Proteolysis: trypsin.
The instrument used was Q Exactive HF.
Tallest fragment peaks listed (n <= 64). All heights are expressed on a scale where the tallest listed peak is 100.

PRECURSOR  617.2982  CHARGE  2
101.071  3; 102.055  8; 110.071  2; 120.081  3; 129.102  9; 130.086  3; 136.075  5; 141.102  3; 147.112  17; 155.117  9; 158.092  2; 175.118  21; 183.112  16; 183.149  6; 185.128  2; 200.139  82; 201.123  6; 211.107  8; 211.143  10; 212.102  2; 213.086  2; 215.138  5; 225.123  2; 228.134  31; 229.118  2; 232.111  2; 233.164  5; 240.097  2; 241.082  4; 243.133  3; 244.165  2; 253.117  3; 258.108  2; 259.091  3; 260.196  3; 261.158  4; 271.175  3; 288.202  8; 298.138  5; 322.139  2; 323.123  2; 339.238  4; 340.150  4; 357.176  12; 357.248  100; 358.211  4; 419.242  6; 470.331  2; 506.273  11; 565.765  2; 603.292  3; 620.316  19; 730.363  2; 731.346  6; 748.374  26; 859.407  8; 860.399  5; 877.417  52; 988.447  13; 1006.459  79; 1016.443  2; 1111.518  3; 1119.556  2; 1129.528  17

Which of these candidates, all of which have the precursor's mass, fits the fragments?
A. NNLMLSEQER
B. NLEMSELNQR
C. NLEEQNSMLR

Answer: C
For the b and y ions, the match counts are 2 for A, 6 for B and 10 for C.

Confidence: almost certain
Peak labels:
| m/z | ion |
|---|---|
| 101.071 | immonium Q |
| 102.055 | immonium E |
| 158.092 | y1-NH3 |
| 175.118 | y1 |
| 200.139 | a2 |
| 211.107 | b2-NH3 |
| 215.138 | int(LE-CO) |
| 225.123 | int(LE-H2O) |
| 228.134 | b2 |
| 240.097 | int(EQ-H2O) |
| 241.082 | int(EE-H2O) |
| 243.133 | int(LE) |
| 258.108 | int(EQ) |
| 259.091 | int(EE) |
| 271.175 | y2-NH3 |
| 288.202 | y2 |
| 340.150 | b3-NH3 |
| 357.176 | b3 |
| 419.242 | y3 |
| 506.273 | y4 |
| 603.292 | y5-NH3 |
| 620.316 | y5 |
| 730.363 | y6-H2O |
| 731.346 | y6-NH3 |
| 748.374 | y6 |
| 859.407 | y7-H2O |
| 877.417 | y7 |
| 988.447 | y8-H2O |
| 1006.459 | y8 |